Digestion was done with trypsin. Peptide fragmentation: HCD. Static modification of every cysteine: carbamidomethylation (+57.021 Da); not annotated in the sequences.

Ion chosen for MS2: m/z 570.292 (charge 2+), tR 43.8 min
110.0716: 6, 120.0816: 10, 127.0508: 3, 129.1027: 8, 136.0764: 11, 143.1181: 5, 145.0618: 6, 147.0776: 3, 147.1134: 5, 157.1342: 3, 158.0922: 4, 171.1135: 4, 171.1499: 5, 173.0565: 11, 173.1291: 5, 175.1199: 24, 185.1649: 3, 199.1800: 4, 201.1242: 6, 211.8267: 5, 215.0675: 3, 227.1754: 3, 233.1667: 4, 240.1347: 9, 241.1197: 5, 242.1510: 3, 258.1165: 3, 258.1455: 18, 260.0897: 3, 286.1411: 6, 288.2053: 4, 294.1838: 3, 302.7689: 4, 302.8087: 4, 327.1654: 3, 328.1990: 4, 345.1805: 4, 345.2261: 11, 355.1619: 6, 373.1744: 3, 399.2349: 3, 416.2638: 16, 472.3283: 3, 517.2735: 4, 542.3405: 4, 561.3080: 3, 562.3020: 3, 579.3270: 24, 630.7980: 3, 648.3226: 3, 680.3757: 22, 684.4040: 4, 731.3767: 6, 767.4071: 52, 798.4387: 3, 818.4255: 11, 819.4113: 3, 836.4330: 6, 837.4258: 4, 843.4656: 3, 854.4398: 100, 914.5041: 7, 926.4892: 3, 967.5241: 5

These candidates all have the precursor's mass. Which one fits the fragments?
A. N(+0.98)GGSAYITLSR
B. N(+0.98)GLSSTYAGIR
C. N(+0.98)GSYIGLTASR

N(+0.98)GLSSTYAGIR (B). Matched ions (b and y): 3 for A, 12 for B and 4 for C.

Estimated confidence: 98%
Peak assignments: Imm-Y 136.0764, int. GL-CO 143.1181, a2 145.0618, y1-NH3 158.0922, int. GL 171.1135, b2 173.0565, int. LS-CO 173.1291, y1 175.1199, int. LS 201.1242, int. AGI 242.1510, a3 258.1455, b3 286.1411, y2 288.2053, y3-NH3 328.1990, a4 345.1805, y3 345.2261, b4-H2O 355.1619, b4 373.1744, y4-NH3 399.2349, y4 416.2638, y5-NH3 562.3020, y5 579.3270, y6 680.3757, y7 767.4071, y8-H2O 836.4330, y8 854.4398, y9 967.5241